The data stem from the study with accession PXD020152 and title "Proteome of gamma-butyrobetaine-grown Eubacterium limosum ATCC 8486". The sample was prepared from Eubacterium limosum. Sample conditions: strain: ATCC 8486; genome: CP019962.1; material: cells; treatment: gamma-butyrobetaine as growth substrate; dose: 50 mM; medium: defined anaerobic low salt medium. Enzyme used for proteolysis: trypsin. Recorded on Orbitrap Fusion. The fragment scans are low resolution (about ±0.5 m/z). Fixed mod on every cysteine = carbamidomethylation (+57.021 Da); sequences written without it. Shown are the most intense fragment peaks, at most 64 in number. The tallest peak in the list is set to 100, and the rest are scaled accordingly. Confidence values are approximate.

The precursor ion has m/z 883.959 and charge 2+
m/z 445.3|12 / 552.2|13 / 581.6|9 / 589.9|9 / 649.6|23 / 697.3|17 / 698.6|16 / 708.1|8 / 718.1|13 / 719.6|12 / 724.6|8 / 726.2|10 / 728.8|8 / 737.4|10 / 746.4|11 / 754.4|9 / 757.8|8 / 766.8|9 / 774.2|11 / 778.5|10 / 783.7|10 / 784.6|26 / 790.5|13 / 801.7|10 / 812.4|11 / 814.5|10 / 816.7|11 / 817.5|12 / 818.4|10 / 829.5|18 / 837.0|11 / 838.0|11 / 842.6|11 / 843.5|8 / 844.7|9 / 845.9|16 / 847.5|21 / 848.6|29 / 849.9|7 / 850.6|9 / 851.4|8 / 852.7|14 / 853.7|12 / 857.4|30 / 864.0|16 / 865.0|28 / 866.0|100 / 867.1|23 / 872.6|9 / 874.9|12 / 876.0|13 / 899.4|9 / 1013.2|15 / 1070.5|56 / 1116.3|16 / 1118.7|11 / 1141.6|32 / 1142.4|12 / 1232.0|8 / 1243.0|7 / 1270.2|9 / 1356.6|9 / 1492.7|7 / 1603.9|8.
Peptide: LVGDLQAGNSYGFAVQK - confident, 99%
Calculated monoisotopic mass: 1765.8999 Da; Explained intensity: 21%; Bonds covered: 7 of 16; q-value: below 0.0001; Source protein: Glutamine ABC transporter substrate-binding protein (B2M23_07330, A0AAC9QTI4); Species: Eubacterium limosum; Measured neutral mass: 1765.903 Da
Peak labels: 1070.5 y10, 1141.6 y11, 697.3 b7, 874.9 precursor-H2O^2, 1142.4 y11+i, 445.3 y4, 812.4 y7, 737.4 b8-NH3, 899.4 y8, 754.4 b8, 1603.9 b16-NH3, 1492.7 b15